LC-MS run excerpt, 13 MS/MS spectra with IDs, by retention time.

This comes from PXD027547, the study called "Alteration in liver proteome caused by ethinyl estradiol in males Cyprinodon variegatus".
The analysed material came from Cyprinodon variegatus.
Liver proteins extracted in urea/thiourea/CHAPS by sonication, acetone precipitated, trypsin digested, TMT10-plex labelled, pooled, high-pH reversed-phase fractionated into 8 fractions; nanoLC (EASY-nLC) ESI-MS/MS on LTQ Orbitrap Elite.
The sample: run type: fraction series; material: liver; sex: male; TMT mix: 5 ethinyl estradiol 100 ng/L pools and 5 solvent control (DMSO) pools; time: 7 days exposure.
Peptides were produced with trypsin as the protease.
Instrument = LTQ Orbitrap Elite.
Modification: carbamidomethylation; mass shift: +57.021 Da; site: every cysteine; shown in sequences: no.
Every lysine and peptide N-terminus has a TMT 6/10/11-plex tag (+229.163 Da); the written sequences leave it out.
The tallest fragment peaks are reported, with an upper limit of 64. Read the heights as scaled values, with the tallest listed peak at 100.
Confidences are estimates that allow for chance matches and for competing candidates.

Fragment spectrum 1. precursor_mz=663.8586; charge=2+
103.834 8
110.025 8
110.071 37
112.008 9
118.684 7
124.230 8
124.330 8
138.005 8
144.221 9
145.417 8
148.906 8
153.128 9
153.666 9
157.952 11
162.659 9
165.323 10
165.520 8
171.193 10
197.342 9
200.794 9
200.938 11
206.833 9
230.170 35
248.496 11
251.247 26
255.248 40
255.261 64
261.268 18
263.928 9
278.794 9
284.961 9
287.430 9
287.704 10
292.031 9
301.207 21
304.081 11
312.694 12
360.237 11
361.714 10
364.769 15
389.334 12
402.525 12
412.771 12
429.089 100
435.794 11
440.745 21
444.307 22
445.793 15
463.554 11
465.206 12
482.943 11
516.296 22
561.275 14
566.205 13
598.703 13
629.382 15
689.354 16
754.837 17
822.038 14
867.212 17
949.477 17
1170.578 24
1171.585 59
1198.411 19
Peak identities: 110.071 = imm. H; 230.170 = cleaved tag; 516.296 = b3; 440.745 = b7++; 301.207 = b1; 629.382 = b4; 561.275 = y7
Peptide: AQSIHGGAGGSR
Confidence in the match: 90%
Chemical formula: C51[13C]4H92N19[15N]O18 | Precursor error: +1.8 ppm | Matched intensity: 16% | Order not fixed by the main ion series: Q2-S3, A8-R12

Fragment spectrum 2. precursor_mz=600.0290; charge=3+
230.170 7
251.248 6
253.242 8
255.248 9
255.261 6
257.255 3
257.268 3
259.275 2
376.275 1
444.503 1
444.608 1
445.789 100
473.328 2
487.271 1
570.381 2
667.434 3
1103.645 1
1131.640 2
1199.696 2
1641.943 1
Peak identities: 230.170 = cleaved tag; 667.434 = y4; 570.381 = y3; 473.328 = y2; 1131.640 = b7; 376.275 = y1; 1103.645 = a7; 487.271 = b3
Peptide: AADTGEKPPPK
Confidence in the match: 90%
Chemical formula: C72[13C]12H139N16[15N]3O23 | Precursor error: +2.6 ppm | Matched intensity: 12% | Order not fixed by the main ion series: A1-D3, T4-K7

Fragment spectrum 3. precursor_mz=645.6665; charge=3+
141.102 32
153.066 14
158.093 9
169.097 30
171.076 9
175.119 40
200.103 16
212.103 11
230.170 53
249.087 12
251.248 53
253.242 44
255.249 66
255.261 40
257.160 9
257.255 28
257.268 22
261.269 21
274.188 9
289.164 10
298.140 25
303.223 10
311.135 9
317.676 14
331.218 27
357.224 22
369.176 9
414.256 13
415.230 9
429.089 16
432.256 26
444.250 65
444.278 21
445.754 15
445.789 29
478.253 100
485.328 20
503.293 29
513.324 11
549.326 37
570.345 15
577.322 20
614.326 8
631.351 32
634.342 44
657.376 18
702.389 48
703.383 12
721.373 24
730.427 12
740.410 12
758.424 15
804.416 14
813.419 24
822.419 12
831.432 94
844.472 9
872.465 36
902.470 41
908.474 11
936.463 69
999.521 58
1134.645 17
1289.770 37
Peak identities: 478.253 = b2; 831.432 = y8; 936.463 = b7; 999.521 = y10; 230.170 = cleaved tag; 702.389 = y7; 634.342 = b4; 902.470 = y9; 175.119 = y1; 549.326 = a3; 872.465 = b7-CH4SO; 631.351 = y6; 141.102 = internal-PA-CO; 169.097 = internal-PA; 503.293 = y5; 331.218 = b1; 432.256 = y4; 298.140 = internal-PAE; 813.419 = y8-H2O; 721.373 = b5; 357.224 = y3-H2O; 577.322 = b3; 657.376 = b5-CH4SO; 200.103 = internal-AQ; 570.345 = b4-CH4SO; 758.424 = b6-CH4SO; 804.416 = b6-H2O; 414.256 = b2-CH4SO; 822.419 = b6; 908.474 = a7; 513.324 = b3-CH4SO; 212.103 = internal-NP; 303.223 = a1; 158.093 = y1-NH3; 369.176 = internal-PAEA; 274.188 = y2; 257.160 = y2-NH3; 415.230 = y4-NH3; 614.326 = y6-NH3
Peptide: TM[+15.9949]VGSTNPAEAQAGTVR
Confidence in the match: 99%
Chemical formula: C76[13C]4H136N23[15N]O29S | Precursor error: +2.4 ppm | Matched intensity: 65% | Order not fixed by the main ion series: G14-T15

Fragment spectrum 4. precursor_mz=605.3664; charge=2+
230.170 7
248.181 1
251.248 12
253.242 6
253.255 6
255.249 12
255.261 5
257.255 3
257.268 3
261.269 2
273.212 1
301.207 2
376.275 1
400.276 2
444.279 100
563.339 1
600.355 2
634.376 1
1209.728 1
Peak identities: 230.170 = cleaved tag; 301.207 = b1; 400.276 = b2; 1209.728 = precursor; 273.212 = a1; 563.339 = b3; 634.376 = b4; 376.275 = y1
Peptide: AVYAAEK
Confidence in the match: 90%
Chemical formula: C50[13C]8H94N10[15N]2O15 | Precursor error: +1.0 ppm | Matched intensity: 10% | Order not fixed by the main ion series: A5-E6

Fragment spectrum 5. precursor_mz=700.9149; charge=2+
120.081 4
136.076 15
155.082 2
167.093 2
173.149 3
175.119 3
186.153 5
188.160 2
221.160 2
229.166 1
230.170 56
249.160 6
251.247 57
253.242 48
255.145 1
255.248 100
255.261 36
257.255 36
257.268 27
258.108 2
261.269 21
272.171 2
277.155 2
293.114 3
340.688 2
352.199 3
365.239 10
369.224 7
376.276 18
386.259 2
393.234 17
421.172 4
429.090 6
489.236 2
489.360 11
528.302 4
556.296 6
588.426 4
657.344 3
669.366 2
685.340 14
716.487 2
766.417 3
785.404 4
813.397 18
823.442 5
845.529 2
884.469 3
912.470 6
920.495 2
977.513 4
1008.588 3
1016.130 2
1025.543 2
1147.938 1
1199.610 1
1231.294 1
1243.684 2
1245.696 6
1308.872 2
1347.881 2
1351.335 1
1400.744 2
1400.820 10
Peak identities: 230.170 = cleaved tag; 813.397 = b4; 376.276 = y1; 393.234 = b1; 136.076 = imm. Y; 685.340 = b3; 489.360 = y2; 365.239 = a1; 1400.820 = precursor; 912.470 = b5; 556.296 = b2; 528.302 = a2; 588.426 = y3; 421.172 = internal-YEQ; 785.404 = a4; 657.344 = a3; 884.469 = a5; 1008.588 = y6; 716.487 = y4; 1025.543 = b6; 845.529 = y5
Peptide: YYEQVIK
Confidence in the match: 99%
Chemical formula: C61[13C]8H107N11[15N]2O17 | Precursor error: +2.5 ppm | Matched intensity: 34% | Order not fixed by the main ion series: none

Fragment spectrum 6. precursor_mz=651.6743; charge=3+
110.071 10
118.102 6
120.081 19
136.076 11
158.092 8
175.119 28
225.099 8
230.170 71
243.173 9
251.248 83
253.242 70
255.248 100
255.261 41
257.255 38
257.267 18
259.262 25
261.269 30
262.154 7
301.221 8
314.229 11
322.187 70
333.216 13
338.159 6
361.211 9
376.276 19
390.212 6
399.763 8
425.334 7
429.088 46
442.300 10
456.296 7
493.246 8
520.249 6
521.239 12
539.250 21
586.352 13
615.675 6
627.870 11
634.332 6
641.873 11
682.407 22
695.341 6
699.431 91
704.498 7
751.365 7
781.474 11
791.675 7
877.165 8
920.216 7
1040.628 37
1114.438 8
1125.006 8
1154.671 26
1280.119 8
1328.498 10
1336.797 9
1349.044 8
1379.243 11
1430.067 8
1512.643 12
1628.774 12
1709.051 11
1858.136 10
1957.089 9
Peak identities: 699.431 = b4; 230.170 = cleaved tag; 322.187 = y2; 1040.628 = b7; 175.119 = y1; 1154.671 = b8; 682.407 = b4-NH3; 120.081 = imm. F; 641.873 = b9++; 781.474 = b5-NH3; 243.173 = b2++; 158.092 = y1-NH3; 456.296 = b6++; 520.249 = y4-CH4SO
Peptide: VRVDVLENQSM[+15.9949]DFR
Confidence in the match: 99%
Chemical formula: C80[13C]4H138N23[15N]O27S | Precursor error: +1.1 ppm | Matched intensity: 33% | Order not fixed by the main ion series: V1-R2, V3-D4, V5-L6, S10-D12

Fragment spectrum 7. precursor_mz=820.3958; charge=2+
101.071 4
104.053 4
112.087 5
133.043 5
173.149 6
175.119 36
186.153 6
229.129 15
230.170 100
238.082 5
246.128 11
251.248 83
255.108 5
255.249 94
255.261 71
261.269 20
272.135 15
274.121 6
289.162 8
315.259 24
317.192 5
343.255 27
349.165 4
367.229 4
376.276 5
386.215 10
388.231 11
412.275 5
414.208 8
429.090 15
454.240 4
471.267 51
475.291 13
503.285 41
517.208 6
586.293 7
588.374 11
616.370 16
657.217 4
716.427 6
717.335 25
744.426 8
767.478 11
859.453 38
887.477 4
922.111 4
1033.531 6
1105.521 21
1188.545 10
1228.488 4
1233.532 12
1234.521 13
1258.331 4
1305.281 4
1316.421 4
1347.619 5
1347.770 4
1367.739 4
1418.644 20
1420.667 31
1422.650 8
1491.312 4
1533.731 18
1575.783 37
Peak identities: 230.170 = cleaved tag; 471.267 = y4-CH4SO; 503.285 = b2; 859.453 = b5; 175.119 = y1; 343.255 = b1; 717.335 = y6-CH4SO; 315.259 = a1; 1105.521 = b7; 616.370 = b3; 272.135 = y2-NH3; 475.291 = a2; 1233.532 = y10-CH4SO; 588.374 = a3; 388.231 = y3; 744.426 = b4; 289.162 = y2; 586.293 = y5-CH4SO; 517.208 = internal-CIQD; 133.043 = imm. C(cam); 112.087 = imm. R-NH3; 101.071 = imm. Q; 104.053 = imm. M
Peptide: ICIQDMDM[+15.9949]VNR
Confidence in the match: 95%
Chemical formula: C63[13C]4H115N18[15N]O22S3 | Precursor error: +2.4 ppm | Matched intensity: 45% | Order not fixed by the main ion series: M6-D7

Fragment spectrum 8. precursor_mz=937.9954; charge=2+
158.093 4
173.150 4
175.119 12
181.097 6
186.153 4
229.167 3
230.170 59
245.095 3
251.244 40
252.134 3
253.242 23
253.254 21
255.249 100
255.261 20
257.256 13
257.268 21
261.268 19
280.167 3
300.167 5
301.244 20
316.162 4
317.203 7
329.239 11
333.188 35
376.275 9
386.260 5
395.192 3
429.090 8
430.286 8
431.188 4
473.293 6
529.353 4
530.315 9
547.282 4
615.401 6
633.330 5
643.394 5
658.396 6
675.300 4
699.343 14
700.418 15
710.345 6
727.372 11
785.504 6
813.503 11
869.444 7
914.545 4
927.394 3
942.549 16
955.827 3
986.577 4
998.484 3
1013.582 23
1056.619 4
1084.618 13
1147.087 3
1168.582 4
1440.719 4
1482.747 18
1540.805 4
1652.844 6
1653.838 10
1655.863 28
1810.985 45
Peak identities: 230.170 = cleaved tag; 333.188 = y3; 1013.582 = b9; 301.244 = a1; 1482.747 = y16-CH4SO; 942.549 = b8; 700.418 = b6; 1084.618 = b10; 175.119 = y1; 329.239 = b1; 813.503 = b7; 727.372 = y7-CH4SO; 530.315 = b4; 869.444 = y9-CH4SO; 473.293 = b3; 615.401 = a5; 785.504 = a7; 386.260 = b2; 643.394 = b5; 158.093 = y1-NH3; 547.282 = y5; 1056.619 = a10; 316.162 = y3-NH3; 914.545 = a8; 431.188 = y4-NH3; 998.484 = y10-CH4SO
Peptide: VGSGLGLEAAPM[+15.9949]VDSAR
Confidence in the match: 99%
Chemical formula: C76[13C]4H136N21[15N]O27S | Precursor error: -0.4 ppm | Matched intensity: 40% | Order not fixed by the main ion series: P11-M12, V13-D14, S15-A16

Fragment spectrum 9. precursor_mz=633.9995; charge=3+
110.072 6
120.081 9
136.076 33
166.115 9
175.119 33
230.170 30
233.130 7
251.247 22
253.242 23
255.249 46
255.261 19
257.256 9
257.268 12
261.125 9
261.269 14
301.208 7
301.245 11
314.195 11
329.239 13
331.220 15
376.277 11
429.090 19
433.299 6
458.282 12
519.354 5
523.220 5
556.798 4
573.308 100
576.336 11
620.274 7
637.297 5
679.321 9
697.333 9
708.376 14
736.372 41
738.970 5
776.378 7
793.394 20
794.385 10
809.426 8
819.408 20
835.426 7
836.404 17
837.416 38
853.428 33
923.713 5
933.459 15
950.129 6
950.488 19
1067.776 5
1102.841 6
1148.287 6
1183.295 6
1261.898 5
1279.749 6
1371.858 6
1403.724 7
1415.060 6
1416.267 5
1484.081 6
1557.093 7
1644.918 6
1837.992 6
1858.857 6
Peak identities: 573.308 = b3; 736.372 = b4; 837.416 = b5; 853.428 = y6; 136.076 = imm. Y; 175.119 = y1; 230.170 = cleaved tag; 819.408 = b5-H2O; 950.488 = precursor++; 836.404 = y6-NH3; 933.459 = y7-NH3; 331.220 = y2; 708.376 = a4; 329.239 = b1; 458.282 = b2; 314.195 = y2-NH3; 301.245 = a1; 166.115 = y2++; 120.081 = imm. F; 261.125 = internal-PY; 679.321 = internal-PYFDR; 809.426 = a5; 233.130 = internal-PY-CO; 835.426 = y6-H2O; 620.274 = internal-PPYFD; 523.220 = internal-PYFD
Peptide: VEDYTLPPYFDRR
Confidence in the match: 99%
Chemical formula: C85[13C]4H131N20[15N]O25 | Precursor error: +2.0 ppm | Matched intensity: 59% | Order not fixed by the main ion series: L6-P7, P8-D11

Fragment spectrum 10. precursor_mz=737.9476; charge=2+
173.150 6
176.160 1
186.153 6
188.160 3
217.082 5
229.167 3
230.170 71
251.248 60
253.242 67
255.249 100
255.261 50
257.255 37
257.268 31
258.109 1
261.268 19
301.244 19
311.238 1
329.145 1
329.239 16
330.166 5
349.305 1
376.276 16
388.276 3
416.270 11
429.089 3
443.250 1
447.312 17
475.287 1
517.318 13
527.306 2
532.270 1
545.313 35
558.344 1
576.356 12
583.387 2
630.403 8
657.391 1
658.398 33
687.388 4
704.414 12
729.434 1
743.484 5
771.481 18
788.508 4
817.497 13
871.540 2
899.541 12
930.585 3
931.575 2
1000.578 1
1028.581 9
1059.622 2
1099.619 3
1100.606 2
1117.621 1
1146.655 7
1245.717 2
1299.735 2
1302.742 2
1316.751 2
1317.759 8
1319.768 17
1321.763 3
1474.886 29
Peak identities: 230.170 = cleaved tag; 545.313 = b3; 658.398 = b4; 1474.886 = precursor; 301.244 = a1; 771.481 = b5; 447.312 = y2; 329.239 = b1; 376.276 = y1; 517.318 = a3; 817.497 = y5; 899.541 = b6; 576.356 = y3; 704.414 = y4; 416.270 = b2; 1028.581 = b7; 630.403 = a4; 1146.655 = y8; 330.166 = internal-SEL; 743.484 = a5; 687.388 = y4-NH3; 930.585 = y6; 1099.619 = b8; 388.276 = a2; 1059.622 = y7; 527.306 = b3-H2O; 871.540 = a6; 329.145 = internal-QEA; 558.344 = y3-H2O; 443.250 = internal-SELL; 729.434 = precursor-NH3++
Peptide: VSELLQEAK
Confidence in the match: 99%
Chemical formula: C60[13C]8H117N13[15N]2O20 | Precursor error: -0.1 ppm | Matched intensity: 46% | Order not fixed by the main ion series: none

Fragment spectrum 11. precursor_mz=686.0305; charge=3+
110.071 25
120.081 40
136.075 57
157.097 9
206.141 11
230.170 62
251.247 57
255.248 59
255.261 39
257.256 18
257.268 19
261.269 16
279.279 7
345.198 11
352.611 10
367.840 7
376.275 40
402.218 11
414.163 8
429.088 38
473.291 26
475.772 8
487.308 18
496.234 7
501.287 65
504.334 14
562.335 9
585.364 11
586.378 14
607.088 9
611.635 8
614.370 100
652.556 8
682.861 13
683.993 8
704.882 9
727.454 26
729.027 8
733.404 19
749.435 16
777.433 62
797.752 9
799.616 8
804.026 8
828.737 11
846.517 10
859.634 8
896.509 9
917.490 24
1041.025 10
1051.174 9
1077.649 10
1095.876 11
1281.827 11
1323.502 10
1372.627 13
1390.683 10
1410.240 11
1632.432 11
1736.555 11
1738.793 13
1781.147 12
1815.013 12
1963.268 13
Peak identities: 614.370 = b4; 501.287 = b3; 230.170 = cleaved tag; 777.433 = b5; 136.075 = imm. Y; 376.275 = y1; 120.081 = imm. F; 473.291 = a3; 917.490 = y6; 733.404 = y4; 487.308 = y2-NH3; 749.435 = a5; 504.334 = y2; 586.378 = a4; 402.218 = b2; 345.198 = b1; 414.163 = internal-PSND
Peptide: DGVLYFTNPSNDQK
Confidence in the match: 99%
Chemical formula: C86[13C]8H144N20[15N]2O29 | Precursor error: +0.9 ppm | Matched intensity: 47% | Order not fixed by the main ion series: F6-N8, P9-S10, N11-D12

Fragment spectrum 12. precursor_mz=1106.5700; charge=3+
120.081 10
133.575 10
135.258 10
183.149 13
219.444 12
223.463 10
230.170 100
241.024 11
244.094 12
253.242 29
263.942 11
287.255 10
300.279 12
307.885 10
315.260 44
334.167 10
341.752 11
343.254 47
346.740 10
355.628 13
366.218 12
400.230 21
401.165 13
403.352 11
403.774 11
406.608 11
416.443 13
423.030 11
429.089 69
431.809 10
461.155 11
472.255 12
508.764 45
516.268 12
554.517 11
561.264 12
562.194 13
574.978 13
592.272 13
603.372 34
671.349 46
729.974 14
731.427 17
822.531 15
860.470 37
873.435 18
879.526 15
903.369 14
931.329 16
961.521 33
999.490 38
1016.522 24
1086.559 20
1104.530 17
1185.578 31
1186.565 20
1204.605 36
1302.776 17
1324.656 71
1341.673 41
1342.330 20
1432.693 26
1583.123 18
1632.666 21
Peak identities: 230.170 = cleaved tag; 1324.656 = y13-NH3; 343.254 = b1; 671.349 = y13++; 508.764 = y10++; 315.260 = a1; 1341.673 = y13; 999.490 = y10-NH3; 860.470 = b5; 1204.605 = b9; 603.372 = b3; 961.521 = b6; 1016.522 = y10; 400.230 = y4; 731.427 = b4; 401.165 = internal-DGLD; 244.094 = internal-ADG; 120.081 = imm. F
Peptide: LPYQETADGLDAAFVGVPIDTGTSNRPGAR
Confidence in the match: 90%
Chemical formula: C142[13C]4H230N39[15N]O48 | Precursor error: -0.3 ppm | Matched intensity: 48% | Order not fixed by the main ion series: P2-Y3, A7-G9, L10-V17, P18-D20, T21-R26, P27-R30

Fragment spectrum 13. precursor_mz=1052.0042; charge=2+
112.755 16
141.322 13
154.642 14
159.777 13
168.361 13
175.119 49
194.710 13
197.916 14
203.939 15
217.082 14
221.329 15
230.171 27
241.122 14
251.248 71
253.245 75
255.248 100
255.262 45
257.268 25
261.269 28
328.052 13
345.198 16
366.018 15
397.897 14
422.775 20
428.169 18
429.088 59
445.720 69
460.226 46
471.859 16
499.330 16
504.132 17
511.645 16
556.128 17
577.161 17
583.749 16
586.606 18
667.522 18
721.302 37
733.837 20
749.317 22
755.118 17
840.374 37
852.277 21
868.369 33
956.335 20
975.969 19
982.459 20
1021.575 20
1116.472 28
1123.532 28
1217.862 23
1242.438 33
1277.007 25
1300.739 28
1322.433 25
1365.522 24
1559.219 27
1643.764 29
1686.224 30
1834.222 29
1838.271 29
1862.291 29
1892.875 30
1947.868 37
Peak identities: 175.119 = y1; 460.226 = b2; 721.302 = b4; 840.374 = a5; 868.369 = b5; 1123.532 = b8; 230.171 = cleaved tag; 345.198 = b1
Peptide: DDCTFLAAFGAVSQSER
Confidence in the match: 90%
Chemical formula: C87[13C]4H140N23[15N]O31S | Precursor error: -0.1 ppm | Matched intensity: 16% | Order not fixed by the main ion series: C3-T4, L6-A8, F9-E16